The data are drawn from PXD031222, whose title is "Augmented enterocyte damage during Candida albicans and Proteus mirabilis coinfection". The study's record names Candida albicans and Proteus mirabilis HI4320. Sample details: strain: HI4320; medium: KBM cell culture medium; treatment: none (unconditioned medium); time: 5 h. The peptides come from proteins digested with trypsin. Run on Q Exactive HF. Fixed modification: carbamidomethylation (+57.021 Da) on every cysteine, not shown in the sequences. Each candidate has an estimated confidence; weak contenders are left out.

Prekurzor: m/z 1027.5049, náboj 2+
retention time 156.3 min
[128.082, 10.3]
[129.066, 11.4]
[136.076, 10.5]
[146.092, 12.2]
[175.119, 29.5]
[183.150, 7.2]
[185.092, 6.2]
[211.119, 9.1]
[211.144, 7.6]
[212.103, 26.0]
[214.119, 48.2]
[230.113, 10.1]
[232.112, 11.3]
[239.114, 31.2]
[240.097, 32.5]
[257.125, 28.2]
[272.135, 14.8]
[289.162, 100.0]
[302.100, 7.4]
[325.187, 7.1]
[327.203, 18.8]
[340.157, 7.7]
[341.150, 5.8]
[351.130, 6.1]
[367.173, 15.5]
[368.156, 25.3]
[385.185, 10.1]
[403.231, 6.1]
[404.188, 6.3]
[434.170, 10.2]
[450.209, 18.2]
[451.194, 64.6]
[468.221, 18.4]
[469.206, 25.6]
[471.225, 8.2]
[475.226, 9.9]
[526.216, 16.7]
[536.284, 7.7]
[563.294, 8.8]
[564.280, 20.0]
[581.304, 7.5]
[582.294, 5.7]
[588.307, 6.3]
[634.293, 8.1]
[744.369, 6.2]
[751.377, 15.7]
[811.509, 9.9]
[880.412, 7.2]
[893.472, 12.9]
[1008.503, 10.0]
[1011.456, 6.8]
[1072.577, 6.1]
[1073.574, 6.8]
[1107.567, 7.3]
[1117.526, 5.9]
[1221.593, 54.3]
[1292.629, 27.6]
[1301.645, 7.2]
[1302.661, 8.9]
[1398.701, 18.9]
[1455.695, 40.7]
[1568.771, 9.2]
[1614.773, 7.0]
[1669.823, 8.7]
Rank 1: QQQTIYAPLMEYIADNR
Estimated confidence: confident
Mods: none
Molecular formula: C90H140N24O29S
Mass error: +0.7 ppm
Explained intensity: 60%
Cleavages seen: 14 of 16
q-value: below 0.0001
Neutral mass: 2052.995 Da
Fragment assignments: Y immonium 136.076 | y1 175.119 | internal PL-CO 183.150 | internal PL 211.144 | internal QT-H2O 212.103 | internal QT 230.113 | b2-H2O 239.114 | b2-NH3 240.097 | b2 257.125 | y2-NH3 272.135 | y2 289.162 | b3-H2O 367.173 | b3-NH3 368.156 | b3 385.185 | y3 404.188 | b4-H2O 468.221 | b4-NH3 469.206 | internal PLME 471.225 | y4 475.226 | b5-H2O 581.304 | b5-NH3 582.294 | y5 588.307 | internal PLMEY 634.293 | b6-H2O 744.369 | y6 751.377 | y7 880.412 | y8 1011.456 | y10 1221.593 | y11 1292.629 | y12 1455.695 | y13 1568.771 | y14 1669.823